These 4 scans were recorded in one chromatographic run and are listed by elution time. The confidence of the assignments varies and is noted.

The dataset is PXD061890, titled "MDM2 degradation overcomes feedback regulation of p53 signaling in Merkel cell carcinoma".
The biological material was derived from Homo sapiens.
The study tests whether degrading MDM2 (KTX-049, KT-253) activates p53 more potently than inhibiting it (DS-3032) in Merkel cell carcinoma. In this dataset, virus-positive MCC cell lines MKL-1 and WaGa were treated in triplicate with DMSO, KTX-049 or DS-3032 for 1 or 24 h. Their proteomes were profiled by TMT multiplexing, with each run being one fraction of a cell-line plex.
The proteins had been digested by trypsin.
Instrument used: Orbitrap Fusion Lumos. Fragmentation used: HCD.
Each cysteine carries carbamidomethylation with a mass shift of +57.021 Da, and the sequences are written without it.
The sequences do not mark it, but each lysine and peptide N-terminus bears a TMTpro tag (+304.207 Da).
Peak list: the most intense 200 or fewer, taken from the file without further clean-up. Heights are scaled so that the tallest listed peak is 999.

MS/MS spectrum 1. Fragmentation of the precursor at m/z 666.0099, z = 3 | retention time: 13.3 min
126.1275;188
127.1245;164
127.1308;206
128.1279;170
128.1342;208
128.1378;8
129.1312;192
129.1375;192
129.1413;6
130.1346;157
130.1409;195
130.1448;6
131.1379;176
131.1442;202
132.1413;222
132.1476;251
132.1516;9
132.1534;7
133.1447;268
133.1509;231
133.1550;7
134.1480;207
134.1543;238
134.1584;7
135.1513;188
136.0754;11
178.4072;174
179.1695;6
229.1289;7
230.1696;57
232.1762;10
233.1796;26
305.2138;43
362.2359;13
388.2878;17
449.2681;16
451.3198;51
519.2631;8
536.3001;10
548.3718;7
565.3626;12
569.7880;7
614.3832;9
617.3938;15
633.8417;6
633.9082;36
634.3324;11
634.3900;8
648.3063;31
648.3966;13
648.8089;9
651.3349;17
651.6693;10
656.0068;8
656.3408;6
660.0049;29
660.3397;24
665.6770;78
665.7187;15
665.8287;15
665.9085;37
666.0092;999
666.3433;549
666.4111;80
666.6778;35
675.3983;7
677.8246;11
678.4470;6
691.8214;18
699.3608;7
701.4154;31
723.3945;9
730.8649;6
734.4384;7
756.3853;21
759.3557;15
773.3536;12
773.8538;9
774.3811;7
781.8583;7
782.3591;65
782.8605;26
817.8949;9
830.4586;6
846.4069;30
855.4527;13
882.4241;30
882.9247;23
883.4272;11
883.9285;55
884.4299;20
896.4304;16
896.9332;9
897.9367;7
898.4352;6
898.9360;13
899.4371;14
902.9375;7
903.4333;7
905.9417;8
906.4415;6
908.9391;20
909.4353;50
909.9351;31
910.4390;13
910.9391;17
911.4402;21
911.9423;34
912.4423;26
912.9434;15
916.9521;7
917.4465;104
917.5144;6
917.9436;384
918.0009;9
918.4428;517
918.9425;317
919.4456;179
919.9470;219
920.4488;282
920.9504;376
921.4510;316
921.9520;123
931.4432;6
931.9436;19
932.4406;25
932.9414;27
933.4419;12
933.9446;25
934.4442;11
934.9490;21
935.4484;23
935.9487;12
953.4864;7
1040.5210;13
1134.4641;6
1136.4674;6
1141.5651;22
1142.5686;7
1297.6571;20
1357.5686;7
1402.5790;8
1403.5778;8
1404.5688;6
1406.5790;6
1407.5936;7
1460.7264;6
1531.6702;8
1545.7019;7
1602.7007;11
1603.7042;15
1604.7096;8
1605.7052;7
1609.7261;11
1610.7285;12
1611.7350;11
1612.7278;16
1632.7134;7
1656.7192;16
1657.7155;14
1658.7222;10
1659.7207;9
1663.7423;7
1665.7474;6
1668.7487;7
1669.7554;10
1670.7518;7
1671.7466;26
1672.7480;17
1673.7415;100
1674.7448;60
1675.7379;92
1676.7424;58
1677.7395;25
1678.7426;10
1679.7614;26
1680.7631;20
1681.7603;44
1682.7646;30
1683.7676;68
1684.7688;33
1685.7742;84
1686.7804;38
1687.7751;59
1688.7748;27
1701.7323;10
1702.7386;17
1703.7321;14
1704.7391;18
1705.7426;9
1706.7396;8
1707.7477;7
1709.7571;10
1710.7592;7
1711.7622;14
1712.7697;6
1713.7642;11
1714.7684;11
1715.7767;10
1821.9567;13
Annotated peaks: 451.32 y1, 614.38 y2, 701.42 y3, 953.49 y5, 1040.52 y6, 1141.57 y7, 1297.66 y9, 1460.73 y10, 730.86 y10++, 774.38 y11++, 817.89 y12++, 362.24 b1, 449.27 b2, 536.30 b3, 699.36 b4, 756.39 b5, 855.45 b6, 1545.70 b12, 660.00 prec-H2O+++, 666.01 prec+++, 136.08 immonium Y, 305.21 intact tag, 126.13 reporter ion, 127.12 reporter ion, 127.13 reporter ion, 128.13 reporter ion, 128.13 reporter ion, 128.14 reporter ion, 129.13 reporter ion, 129.14 reporter ion, 129.14 reporter ion, 130.13 reporter ion, 130.14 reporter ion, 130.14 reporter ion, 131.14 reporter ion, 131.14 reporter ion, 132.14 reporter ion, 132.15 reporter ion, 132.15 reporter ion, 132.15 reporter ion, 133.14 reporter ion, 133.15 reporter ion, 133.16 reporter ion, 134.15 reporter ion, 134.15 reporter ion, 134.16 reporter ion, 135.15 reporter ion, 660.34 prec-H2O+++ isotope, 666.34 prec+++ isotope, 666.68 prec+++ 2nd isotope, 1142.57 y7 isotope
Rank 1: GSSYGVTSTESYK with a sodium ion in place of a proton (+21.982 Da); the site is not settled
P(correct): 0.40

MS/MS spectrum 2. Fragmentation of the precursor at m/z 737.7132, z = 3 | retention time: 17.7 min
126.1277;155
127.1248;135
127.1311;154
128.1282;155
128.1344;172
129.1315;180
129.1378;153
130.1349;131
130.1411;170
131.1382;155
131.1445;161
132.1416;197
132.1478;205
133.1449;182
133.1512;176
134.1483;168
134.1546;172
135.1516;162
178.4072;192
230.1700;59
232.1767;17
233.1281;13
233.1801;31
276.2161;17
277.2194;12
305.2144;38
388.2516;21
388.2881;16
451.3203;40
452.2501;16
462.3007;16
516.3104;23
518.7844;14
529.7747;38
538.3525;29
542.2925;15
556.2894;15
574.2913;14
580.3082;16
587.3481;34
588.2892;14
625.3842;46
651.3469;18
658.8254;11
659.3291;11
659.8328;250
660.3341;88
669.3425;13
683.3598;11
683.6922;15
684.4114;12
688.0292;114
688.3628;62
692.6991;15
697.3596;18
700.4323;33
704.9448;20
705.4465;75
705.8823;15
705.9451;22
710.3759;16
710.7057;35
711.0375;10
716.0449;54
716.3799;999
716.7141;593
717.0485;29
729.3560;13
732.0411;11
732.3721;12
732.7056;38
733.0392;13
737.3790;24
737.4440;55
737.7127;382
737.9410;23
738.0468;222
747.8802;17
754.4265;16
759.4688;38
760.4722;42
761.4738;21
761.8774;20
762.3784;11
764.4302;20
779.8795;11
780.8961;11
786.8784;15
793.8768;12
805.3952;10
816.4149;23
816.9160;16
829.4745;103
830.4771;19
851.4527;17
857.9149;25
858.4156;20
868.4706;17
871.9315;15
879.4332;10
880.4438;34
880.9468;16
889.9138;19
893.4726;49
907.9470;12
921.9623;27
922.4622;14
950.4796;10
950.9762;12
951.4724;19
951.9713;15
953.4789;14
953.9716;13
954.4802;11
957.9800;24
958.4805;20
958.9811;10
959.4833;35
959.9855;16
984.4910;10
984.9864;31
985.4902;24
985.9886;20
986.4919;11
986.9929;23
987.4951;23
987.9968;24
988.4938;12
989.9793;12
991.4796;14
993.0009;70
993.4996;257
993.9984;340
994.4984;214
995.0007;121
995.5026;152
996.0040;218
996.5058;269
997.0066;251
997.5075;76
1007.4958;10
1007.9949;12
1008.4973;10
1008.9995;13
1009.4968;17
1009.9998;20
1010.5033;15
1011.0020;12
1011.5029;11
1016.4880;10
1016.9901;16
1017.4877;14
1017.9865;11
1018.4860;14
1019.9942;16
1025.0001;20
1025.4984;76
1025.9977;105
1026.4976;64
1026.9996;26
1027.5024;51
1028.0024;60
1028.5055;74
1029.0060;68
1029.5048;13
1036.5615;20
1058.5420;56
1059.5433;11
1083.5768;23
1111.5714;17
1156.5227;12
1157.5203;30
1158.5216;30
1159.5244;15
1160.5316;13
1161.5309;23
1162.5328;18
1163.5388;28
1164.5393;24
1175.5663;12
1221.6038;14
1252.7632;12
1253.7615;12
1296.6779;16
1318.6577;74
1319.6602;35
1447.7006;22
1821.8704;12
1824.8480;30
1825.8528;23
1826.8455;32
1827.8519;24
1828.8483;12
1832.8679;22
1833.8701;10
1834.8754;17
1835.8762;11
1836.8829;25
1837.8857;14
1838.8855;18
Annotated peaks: -
Rank 1: none found

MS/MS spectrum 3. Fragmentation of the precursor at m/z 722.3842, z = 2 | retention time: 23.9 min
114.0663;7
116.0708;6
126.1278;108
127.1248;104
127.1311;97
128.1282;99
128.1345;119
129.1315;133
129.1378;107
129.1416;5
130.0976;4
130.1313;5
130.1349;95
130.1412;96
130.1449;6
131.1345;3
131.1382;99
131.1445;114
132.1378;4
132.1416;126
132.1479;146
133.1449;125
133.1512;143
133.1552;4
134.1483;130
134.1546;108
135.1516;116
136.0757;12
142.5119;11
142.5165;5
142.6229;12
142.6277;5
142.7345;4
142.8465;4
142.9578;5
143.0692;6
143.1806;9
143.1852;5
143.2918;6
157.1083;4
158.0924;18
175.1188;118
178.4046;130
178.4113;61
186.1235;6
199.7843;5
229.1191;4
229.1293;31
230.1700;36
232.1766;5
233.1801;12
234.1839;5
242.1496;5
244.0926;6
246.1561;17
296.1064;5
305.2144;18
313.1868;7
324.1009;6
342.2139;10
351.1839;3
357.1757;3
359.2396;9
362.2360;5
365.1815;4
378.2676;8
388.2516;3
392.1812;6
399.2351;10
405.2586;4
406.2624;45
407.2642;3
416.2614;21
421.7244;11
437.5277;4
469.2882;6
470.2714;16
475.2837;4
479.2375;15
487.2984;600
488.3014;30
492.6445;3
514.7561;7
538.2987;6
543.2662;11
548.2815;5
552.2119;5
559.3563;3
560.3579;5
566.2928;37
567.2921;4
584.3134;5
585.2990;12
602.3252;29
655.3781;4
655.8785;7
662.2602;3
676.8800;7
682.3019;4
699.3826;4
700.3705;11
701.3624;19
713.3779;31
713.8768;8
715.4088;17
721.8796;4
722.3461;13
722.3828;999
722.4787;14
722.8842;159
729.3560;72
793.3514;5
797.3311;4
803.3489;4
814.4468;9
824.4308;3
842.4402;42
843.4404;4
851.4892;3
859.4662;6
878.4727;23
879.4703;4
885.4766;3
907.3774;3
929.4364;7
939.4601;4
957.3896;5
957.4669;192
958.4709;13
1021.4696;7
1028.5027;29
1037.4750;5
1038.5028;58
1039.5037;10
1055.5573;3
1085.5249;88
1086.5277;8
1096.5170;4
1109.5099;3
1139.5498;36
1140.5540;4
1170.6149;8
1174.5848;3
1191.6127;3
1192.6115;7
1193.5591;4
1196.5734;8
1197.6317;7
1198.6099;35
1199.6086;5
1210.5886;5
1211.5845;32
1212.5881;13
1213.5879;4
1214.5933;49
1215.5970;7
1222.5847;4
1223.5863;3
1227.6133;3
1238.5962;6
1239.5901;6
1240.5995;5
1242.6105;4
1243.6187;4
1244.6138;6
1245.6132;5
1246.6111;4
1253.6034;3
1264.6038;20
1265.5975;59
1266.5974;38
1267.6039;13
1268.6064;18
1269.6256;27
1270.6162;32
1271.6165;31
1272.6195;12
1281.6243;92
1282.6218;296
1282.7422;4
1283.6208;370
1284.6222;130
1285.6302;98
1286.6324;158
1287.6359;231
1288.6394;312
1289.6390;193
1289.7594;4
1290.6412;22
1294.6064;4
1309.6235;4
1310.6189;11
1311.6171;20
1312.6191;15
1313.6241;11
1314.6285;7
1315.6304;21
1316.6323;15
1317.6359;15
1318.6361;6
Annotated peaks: 175.12 y1, 246.16 y2, 359.24 y3, 416.26 y4, 487.30 y5, 602.33 y6, 715.41 y7, 878.47 y8, 1038.50 y9, 406.26 b1, 566.29 b2, 729.36 b3, 842.44 b4, 957.47 b5, 1028.50 b6, 1085.52 b7, 1198.61 b8, 157.11 y1-H2O, 158.09 y1-NH3, 229.13 y2-NH3, 342.21 y3-NH3, 399.24 y4-NH3, 470.27 y5-NH3, 584.31 y6-H2O, 585.30 y6-NH3, 1021.47 y9-NH3, 548.28 b2-H2O, 824.43 b4-H2O, 939.46 b5-H2O, 378.27 a1, 538.30 a2, 701.36 a3, 814.45 a4, 1170.61 a8, 713.38 prec-H2O++, 722.38 prec++, 229.12 internal-LD, 242.15 internal-AGL, 244.09 internal-DAG, 296.11 internal-CY-CO, 313.19 internal-AGLA, 324.10 internal-CY, 357.18 internal-LDAG, 392.18 internal-YLD, 552.21 internal-CYLD, 136.08 immonium Y, 305.21 intact tag, 126.13 reporter ion, 127.12 reporter ion, 127.13 reporter ion, 128.13 reporter ion, 128.13 reporter ion, 129.13 reporter ion, 129.14 reporter ion, 129.14 reporter ion, 130.13 reporter ion, 130.13 reporter ion, 130.14 reporter ion, 130.14 reporter ion, 131.13 reporter ion, 131.14 reporter ion, 131.14 reporter ion, 132.14 reporter ion, 132.14 reporter ion, 132.15 reporter ion, 133.14 reporter ion, 133.15 reporter ion, 133.16 reporter ion, 134.15 reporter ion, 134.15 reporter ion, 135.15 reporter ion, 407.26 b1 isotope, 488.30 y5 isotope, 567.29 b2 isotope, 713.88 prec-H2O++ isotope, 722.88 prec++ isotope, 843.44 b4 isotope, 879.47 y8 isotope, 958.47 b5 isotope, 1039.50 y9 isotope, 1086.53 b7 isotope, 1199.61 b8 isotope
Rank 1: TCYLDAGLAR
P(correct): 0.99
PTMs: only the fixed ones; Matched intensity: 62%; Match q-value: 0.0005; Protein's organism: Homo sapiens; Specificity: one end was not made by the enzyme; Order not shown by the fragments: none

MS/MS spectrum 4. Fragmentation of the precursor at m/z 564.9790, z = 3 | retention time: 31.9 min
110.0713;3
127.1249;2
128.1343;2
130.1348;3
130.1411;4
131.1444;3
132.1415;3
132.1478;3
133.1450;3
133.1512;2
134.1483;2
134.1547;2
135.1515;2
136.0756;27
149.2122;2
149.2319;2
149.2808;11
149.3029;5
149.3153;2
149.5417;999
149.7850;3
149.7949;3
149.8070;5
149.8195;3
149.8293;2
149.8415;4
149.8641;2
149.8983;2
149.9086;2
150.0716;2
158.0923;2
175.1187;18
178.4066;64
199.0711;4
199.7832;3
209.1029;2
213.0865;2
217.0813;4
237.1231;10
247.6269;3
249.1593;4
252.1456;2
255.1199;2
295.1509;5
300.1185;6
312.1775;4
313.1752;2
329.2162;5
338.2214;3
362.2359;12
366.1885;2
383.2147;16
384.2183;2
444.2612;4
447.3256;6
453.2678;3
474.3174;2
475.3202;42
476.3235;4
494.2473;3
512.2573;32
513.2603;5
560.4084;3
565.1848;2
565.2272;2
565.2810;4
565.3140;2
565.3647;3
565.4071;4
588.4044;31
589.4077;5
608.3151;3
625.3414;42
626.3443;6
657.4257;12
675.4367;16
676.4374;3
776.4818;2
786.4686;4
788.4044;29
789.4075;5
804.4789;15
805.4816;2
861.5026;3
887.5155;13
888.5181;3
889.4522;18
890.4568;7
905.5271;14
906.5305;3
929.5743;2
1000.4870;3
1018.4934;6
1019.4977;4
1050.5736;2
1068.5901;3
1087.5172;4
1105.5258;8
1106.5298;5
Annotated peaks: 175.12 y1, 312.18 y2, 383.21 y3, 512.26 y4, 625.34 y5, 313.18 y5++, 788.40 y6, 889.45 y7, 1018.49 y8, 1105.53 y9, 362.24 b1, 475.32 b2, 588.40 b3, 675.44 b4, 804.48 b5, 905.53 b6, 1068.59 b7, 158.09 y1-NH3, 295.15 y2-NH3, 366.19 y3-NH3, 494.25 y4-H2O, 247.63 y4-H2O++, 608.32 y5-NH3, 1000.49 y8-H2O, 1087.52 y9-H2O, 657.43 b4-H2O, 786.47 b5-H2O, 887.52 b6-H2O, 1050.57 b7-H2O, 447.33 a2, 560.41 a3, 776.48 a5, 110.07 immonium H, 136.08 immonium Y, 127.12 reporter ion, 128.13 reporter ion, 130.13 reporter ion, 130.14 reporter ion, 131.14 reporter ion, 132.14 reporter ion, 132.15 reporter ion, 133.15 reporter ion, 133.15 reporter ion, 134.15 reporter ion, 134.15 reporter ion, 135.15 reporter ion, 384.22 y3 isotope, 476.32 b2 isotope, 513.26 y4 isotope, 589.41 b3 isotope, 626.34 y5 isotope, 676.44 b4 isotope, 789.41 y6 isotope, 805.48 b5 isotope, 888.52 b6-H2O isotope, 890.46 y7 isotope, 906.53 b6 isotope, 1019.50 y8 isotope, 1106.53 y9 isotope
Rank 1: GLLSETYLEAHR
P(correct): 0.99
PTMs: only the fixed ones; Matched intensity: 29%; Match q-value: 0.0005; Protein's organism: Homo sapiens; Specificity: one end was not made by the enzyme; Order not shown by the fragments: none